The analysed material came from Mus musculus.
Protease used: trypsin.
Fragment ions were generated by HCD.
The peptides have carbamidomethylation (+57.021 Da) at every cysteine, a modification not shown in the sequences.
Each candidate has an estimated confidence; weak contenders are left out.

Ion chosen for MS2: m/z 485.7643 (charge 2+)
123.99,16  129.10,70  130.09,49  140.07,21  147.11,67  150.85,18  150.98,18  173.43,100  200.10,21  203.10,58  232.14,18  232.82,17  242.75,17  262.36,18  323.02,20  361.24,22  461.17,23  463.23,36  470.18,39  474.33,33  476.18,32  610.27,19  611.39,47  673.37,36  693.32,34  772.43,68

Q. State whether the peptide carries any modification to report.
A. No, none to report.

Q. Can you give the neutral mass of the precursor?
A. 969.514 Da, where the mass equals 2 times (m/z − 1.00728).

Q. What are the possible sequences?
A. TEEHLTLK (prob. 98%)

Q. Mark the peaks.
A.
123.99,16[unknown]  129.10,70[y1-H2O]  130.09,49[y1-NH3]  140.07,21[unknown]  147.11,67[y1]  150.85,18[unknown]  150.98,18[unknown]  173.43,100[unknown]  200.10,21[unknown]  203.10,58[a2]  232.14,18[unknown]  232.82,17[unknown]  242.75,17[unknown]  262.36,18[unknown]  323.02,20[unknown]  361.24,22[y3]  461.17,23[unknown]  463.23,36[unknown]  470.18,39[unknown]  474.33,33[y4]  476.18,32[unknown]  610.27,19[b5]  611.39,47[y5]  673.37,36[unknown]  693.32,34[b6-H2O]  772.43,68[unknown]

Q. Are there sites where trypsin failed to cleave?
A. None present.

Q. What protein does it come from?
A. Spermatogenesis-associated protein 21 (Spata21, Q8BHW6), residues 423 to 430.

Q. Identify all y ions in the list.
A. y1, y3, y4 and y5.